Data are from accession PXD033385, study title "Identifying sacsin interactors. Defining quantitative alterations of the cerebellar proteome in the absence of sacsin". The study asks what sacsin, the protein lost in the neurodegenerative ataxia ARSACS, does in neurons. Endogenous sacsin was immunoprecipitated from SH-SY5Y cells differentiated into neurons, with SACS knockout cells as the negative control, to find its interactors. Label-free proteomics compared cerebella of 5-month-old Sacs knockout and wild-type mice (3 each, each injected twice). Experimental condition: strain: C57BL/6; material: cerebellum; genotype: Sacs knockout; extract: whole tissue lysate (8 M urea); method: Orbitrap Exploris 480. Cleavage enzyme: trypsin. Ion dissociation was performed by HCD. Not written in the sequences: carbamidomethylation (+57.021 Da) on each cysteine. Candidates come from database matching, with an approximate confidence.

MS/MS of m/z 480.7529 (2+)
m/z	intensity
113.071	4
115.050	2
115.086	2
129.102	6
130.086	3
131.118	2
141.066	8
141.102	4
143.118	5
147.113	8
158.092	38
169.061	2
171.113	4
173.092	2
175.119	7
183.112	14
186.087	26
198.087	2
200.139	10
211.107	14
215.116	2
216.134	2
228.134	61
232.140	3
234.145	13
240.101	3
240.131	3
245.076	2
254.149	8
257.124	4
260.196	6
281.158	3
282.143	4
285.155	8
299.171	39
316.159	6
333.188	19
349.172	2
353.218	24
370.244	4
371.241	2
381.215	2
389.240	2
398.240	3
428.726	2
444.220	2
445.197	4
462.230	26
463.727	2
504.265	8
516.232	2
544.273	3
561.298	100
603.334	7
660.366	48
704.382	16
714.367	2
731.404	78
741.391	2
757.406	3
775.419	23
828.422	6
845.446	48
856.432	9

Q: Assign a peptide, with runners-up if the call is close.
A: NAATVDELK
Estimated confidence: 99%

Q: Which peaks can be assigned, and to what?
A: 129.102: y1-18, 130.086: y1-17, 147.113: y1, 158.092: a2, 169.061: b2-17, 186.087: b2, 257.124: b3, 260.196: y2, 389.240: y3, 504.265: y4, 603.334: y5, 704.382: y6, 757.406: y7-18, 775.419: y7

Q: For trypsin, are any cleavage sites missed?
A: No, none.

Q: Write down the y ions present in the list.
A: y1, y2, y3, y4, y5, y6 and y7.

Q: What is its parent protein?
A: SH3-containing GRB2-like protein 3-interacting protein 1 (SGIP1, Q9BQI5, Homo sapiens), residues 132 to 140; the same sequence is also encoded elsewhere (other genes: 1).

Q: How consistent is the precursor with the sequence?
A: The mass error is -1.2 ppm, as the calculated m/z is 480.7535.